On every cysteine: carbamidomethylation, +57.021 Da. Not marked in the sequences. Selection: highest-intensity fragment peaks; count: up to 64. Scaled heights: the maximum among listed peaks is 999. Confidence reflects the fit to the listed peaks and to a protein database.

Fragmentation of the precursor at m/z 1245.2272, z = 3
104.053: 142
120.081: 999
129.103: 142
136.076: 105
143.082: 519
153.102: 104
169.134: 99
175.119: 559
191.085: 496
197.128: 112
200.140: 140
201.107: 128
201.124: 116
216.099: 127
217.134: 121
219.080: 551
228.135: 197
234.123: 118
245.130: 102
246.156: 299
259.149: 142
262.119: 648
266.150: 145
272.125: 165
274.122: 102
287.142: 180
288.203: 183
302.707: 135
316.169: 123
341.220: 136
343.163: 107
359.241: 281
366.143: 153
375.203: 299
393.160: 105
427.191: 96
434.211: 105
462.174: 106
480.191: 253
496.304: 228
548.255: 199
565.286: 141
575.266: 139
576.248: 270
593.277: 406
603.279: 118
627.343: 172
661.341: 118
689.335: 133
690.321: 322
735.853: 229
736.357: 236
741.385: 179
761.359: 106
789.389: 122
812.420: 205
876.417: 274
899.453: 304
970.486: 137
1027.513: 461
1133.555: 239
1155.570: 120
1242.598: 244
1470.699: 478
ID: no peptide assigned

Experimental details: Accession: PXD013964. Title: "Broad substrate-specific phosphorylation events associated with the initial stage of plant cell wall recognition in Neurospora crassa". Source species: Neurospora crassa. Instrument for these spectra: Q Exactive.